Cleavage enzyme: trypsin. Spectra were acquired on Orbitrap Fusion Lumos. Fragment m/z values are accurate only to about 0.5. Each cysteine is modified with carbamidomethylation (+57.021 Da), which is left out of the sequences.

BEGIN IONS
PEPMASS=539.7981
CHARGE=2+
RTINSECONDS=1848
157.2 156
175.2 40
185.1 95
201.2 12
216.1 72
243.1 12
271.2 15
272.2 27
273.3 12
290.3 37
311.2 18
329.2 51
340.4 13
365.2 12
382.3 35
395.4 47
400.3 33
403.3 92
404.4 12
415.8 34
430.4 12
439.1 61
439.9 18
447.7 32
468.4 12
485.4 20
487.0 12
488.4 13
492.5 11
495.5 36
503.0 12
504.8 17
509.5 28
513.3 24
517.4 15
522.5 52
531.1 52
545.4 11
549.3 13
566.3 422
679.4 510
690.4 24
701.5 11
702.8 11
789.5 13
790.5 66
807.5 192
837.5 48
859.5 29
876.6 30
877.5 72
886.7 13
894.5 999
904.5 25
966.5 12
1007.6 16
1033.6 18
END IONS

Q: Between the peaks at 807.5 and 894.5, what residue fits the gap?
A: The match is serine (S): gap 87.0, residue mass 87.0.

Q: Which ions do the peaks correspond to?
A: 157.2 a2 or y1-H2O | 175.2 y1 | 185.1 b2 | 290.3 y2 | 382.3 b4-H2O | 400.3 b4 | 403.3 y3 | 404.4 y3 iso1 | 447.7 y7++ | 513.3 b5 | 566.3 y4 | 679.4 y5 | 790.5 y6-NH3 | 807.5 y6 | 877.5 y7-NH3 | 894.5 y7 | 904.5 b8

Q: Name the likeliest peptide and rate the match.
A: ALSQLYLDR
Match probability: 0.99

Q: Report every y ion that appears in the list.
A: y1, y2, y3, y4, y5, y6 and y7.

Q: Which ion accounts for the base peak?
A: m/z 894.5 is labelled y7, which refers to the last 7 residues (SQLYLDR), charge 1+.

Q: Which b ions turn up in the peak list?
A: b2, b4, b5 and b8.